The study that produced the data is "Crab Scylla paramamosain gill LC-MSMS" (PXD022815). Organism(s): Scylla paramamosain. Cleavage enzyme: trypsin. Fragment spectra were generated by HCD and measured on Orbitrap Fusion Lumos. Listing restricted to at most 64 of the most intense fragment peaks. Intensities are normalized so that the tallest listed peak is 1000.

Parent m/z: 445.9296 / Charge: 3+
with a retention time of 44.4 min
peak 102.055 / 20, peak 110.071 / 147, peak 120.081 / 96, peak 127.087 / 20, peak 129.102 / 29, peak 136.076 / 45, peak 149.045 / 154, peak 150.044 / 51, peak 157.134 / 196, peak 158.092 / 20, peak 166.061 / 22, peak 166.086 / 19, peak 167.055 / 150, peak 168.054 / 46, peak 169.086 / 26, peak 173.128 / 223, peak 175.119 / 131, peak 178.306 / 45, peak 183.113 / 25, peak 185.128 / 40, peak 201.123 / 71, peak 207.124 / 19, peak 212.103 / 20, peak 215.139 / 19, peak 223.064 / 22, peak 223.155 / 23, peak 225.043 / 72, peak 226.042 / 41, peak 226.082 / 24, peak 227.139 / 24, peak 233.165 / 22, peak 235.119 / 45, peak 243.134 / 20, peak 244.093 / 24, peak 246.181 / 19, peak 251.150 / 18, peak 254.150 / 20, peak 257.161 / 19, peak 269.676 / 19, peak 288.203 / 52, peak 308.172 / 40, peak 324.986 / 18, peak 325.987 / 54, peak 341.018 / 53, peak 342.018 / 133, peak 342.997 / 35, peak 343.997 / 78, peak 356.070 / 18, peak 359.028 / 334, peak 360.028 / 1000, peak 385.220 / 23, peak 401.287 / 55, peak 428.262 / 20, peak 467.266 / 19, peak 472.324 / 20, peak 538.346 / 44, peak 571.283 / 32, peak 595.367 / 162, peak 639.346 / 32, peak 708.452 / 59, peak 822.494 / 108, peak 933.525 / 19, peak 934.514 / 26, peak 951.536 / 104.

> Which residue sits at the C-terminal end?
Arginine (R)

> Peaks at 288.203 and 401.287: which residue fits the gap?
The spacing of 113.084 matches leucine or isoleucine (L/I), whose residue mass is 113.084.

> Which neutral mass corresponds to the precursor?
In daltons, 1334.767, from (m/z − 1.00728) × 3.

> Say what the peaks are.
175.119: y1; 288.203: y2; 401.287: y3; 538.346: y4; 269.676: y4++; 595.367: y5; 708.452: y6; 822.494: y7; 951.536: y8; 185.128: b2; 158.092: y1-NH3; 933.525: y8-H2O; 934.514: y8-NH3; 467.266: y8-H2O++; 254.150: b3-H2O; 157.134: a2; 308.172: int(LGH); 102.055: imm E; 110.071: imm H

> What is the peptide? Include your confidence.
ALSLENLGHLIR
Match probability: 0.99
Could also be: none close

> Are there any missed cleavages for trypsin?
No.

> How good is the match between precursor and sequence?
Since the calculated m/z is 445.9296, the error works out to 0.0 ppm.

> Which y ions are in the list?
y1, y2, y3, y4, y5, y6, y7 and y8.

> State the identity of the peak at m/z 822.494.
m/z 822.494 = y7; the last 7 residues (NLGHLIR), charge 1+.